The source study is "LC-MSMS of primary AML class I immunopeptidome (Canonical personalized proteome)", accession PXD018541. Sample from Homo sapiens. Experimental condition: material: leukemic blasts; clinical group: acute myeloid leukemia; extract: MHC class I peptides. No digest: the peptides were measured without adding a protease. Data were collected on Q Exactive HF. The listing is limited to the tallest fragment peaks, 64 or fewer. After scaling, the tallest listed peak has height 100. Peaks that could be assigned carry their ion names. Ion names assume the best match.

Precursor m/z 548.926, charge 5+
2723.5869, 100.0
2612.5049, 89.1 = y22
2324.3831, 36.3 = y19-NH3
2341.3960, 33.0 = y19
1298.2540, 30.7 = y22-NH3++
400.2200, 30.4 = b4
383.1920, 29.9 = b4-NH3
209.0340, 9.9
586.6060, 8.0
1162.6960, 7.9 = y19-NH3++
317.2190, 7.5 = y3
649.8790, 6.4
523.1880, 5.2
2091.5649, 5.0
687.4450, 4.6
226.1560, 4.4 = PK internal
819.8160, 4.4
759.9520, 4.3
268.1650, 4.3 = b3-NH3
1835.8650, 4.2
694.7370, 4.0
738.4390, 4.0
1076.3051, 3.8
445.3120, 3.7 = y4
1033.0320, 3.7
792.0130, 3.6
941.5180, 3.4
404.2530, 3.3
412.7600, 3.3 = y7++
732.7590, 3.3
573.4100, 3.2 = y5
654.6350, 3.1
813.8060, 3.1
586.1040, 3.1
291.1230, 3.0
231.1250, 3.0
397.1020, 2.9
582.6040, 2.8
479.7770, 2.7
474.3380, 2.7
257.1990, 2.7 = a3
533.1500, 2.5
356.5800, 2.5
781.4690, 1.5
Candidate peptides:
* KGVDPKFLRNMRFAKKHNKKGLK	fairly high
PTMs: none
Theoretical neutral mass: 2739.5959 Da
Matched intensity: 57%
Protein: Large ribosomal subunit protein eL29 (RPL29, P47914)
Neutral mass: 2739.594 Da
Order not shown by the fragments: G2-D4, P5-K16, H17-N18, G21-K23